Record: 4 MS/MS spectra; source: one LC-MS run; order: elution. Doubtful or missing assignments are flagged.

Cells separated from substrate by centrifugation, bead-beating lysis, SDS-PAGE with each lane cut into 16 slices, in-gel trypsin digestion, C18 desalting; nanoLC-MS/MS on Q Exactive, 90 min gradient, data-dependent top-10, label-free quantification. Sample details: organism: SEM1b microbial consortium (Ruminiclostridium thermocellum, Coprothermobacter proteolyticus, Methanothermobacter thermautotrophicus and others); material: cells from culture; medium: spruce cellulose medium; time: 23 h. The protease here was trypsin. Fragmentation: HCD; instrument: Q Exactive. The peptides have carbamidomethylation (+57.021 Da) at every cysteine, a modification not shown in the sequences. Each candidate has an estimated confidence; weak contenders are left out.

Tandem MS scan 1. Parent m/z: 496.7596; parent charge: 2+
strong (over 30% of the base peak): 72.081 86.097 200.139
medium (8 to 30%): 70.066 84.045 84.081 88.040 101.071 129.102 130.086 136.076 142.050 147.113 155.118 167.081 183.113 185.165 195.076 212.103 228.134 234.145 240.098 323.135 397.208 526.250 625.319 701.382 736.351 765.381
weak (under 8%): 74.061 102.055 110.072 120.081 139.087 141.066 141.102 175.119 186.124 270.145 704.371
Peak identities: no ion series assigned
Suggested sequence: no peptide assigned

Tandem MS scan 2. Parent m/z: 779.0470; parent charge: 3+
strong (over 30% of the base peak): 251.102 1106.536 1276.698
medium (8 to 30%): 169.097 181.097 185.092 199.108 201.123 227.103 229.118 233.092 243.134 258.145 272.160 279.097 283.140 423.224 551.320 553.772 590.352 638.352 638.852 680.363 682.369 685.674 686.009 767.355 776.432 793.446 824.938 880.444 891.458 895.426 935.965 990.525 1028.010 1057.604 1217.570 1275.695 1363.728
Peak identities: no ion series assigned
Suggested sequence: no peptide assigned
Part of the spectrum fits: YDPSSESGFSPANSILEKFEK/3 at m/z 778.04, with 279.097 (b2) | 423.224 (y3) | 551.320 (y4) | 680.363 (y5) | 793.446 (y6) | 1275.695 (y11)

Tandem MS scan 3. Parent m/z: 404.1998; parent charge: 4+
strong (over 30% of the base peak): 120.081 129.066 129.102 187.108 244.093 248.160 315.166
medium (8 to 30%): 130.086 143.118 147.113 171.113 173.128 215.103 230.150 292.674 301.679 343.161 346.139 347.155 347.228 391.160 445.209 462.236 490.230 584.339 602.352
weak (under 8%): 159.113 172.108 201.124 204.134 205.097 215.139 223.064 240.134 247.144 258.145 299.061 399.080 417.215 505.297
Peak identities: no ion series assigned
Suggested sequence: not identified

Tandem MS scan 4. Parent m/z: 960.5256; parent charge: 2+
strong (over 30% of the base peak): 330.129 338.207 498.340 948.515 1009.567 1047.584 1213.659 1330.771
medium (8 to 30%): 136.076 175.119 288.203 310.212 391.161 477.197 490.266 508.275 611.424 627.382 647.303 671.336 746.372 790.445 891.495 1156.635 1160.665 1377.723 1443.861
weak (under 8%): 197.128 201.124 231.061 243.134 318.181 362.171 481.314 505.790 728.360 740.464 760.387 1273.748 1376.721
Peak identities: no ion series assigned
Suggested sequence: none found